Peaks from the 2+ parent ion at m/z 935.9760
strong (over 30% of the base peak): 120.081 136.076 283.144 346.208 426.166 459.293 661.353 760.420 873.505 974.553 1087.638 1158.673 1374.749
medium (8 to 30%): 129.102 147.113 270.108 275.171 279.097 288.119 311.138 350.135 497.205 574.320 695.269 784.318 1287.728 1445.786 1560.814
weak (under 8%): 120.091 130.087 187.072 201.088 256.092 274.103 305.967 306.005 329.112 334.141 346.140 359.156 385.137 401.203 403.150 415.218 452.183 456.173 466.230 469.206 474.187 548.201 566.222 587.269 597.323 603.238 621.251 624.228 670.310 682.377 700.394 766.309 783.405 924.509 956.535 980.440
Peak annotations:
m/z 147.113: y(1)
m/z 275.171: y(3)
m/z 346.208: y(4)
m/z 459.293: y(5)
m/z 574.320: y(6)
m/z 661.353: y(7)
m/z 760.420: y(8)
m/z 873.505: y(9)
m/z 974.553: y(10)
m/z 1087.638: y(11)
m/z 1158.673: y(12)
m/z 1287.728: y(13)
m/z 1374.749: y(14)
m/z 1445.786: y(15)
m/z 1560.814: y(16)
m/z 311.138: b(2)
m/z 426.166: b(3)
m/z 497.205: b(4)
m/z 784.318: b(7)
m/z 129.102: y(1)-H2O
m/z 130.087: y(1)-NH3
m/z 956.535: y(10)-H2O
m/z 566.222: b(5)-H2O
m/z 695.269: b(6)-H2O
m/z 766.309: b(7)-H2O
m/z 980.440: b(9)-H2O
m/z 283.144: a(2)
m/z 469.206: a(4)
m/z 187.072: internal-DA
m/z 201.088: internal-EA
m/z 256.092: internal-DAS-H2O
m/z 270.108: internal-ASE-H2O
m/z 274.103: internal-DAS
m/z 279.097: internal-YD
m/z 288.119: internal-ASE
m/z 350.135: internal-YDA
m/z 359.156: internal-ASEA
m/z 401.203: internal-SEAL
m/z 415.218: internal-EALT
m/z 120.081: imm. F
m/z 136.076: imm. Y
What it could be:
1. FYDASEALTLVSDIAGAK (99%)
PTMs: none; Formula: C84H131N19O29; Calculated mass: 1869.9360 Da; Intensity explained: 92%; Cleavages seen: 15 of 17; Taxon: Clostridioides difficile; Order not fixed by the main ion series: F1-Y2, G16-A17

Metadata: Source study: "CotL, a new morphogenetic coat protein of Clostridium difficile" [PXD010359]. The sample analysed here came from Clostridioides difficile 630. Digestion was done with trypsin. MS/MS on Q Exactive HF, fragmentation by HCD.